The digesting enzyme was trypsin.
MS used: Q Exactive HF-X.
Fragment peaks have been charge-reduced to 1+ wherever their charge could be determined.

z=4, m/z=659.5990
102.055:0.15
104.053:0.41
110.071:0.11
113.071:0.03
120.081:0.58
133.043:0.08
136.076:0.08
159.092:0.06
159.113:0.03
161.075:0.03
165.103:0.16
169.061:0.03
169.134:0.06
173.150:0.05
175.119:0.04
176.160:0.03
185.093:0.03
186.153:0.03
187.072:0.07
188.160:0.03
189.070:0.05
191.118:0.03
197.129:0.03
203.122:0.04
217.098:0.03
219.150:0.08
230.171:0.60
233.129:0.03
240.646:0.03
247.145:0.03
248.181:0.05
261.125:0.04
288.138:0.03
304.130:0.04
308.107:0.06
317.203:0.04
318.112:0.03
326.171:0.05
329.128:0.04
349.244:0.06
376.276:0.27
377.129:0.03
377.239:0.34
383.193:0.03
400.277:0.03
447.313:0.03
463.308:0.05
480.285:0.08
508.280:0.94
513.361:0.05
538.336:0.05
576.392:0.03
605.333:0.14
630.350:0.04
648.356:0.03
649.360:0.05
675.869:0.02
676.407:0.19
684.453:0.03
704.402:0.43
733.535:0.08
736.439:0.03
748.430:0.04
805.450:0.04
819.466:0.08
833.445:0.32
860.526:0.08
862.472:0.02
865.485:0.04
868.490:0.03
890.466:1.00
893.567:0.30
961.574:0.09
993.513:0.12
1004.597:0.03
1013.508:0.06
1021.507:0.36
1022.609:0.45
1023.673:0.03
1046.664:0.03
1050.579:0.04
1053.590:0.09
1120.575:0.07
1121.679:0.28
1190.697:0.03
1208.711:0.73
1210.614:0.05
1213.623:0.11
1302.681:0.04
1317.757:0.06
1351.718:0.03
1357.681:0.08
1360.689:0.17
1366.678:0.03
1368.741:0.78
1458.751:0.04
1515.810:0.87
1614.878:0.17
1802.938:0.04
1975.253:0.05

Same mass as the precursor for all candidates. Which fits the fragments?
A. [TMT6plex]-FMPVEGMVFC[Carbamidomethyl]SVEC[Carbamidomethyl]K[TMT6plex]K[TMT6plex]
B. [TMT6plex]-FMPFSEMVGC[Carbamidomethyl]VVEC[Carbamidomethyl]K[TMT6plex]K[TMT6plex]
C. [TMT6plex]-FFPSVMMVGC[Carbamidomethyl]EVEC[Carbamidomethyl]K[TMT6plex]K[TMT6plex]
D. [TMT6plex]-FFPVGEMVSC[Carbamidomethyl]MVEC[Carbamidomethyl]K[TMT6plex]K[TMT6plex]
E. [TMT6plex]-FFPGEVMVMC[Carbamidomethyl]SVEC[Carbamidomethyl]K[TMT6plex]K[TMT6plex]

A

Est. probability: 0.99
Assignments:
- 376.276: y1
- 733.535: y2
- 893.567: y3
- 1022.609: y4
- 1121.679: y5
- 1208.711: y6
- 1368.741: y7
- 1515.810: y8
- 1614.878: y9
- 1802.938: y11
- 377.239: b1
- 508.280: b2
- 605.333: b3
- 704.402: b4
- 833.445: b5
- 890.466: b6
- 1021.507: b7
- 1120.575: b8
- 1004.597: y4-H2O
- 1190.697: y6-H2O
- 1351.718: y7-NH3
- 675.869: y7-H2O++
- 349.244: a1
- 480.285: a2
- 676.407: a4
- 805.450: a5
- 862.472: a6
- 993.513: a7
- 161.075: internal GM-CO
- 169.061: internal EG-H2O
- 169.134: internal PV-CO
- 187.072: internal EG
- 189.070: internal GM
- 197.129: internal PV
- 219.150: internal VF-CO
- 247.145: internal VF
- 288.138: internal GMV
- 308.107: internal FC[Carbamidomethyl]
- 318.112: internal EGM
- 326.171: internal PVE
- 383.193: internal PVEG
- 102.055: imm(E)
- 104.053: imm(M)
- 120.081: imm(F)
- 133.043: imm(C(cam))
- 230.171: intact tag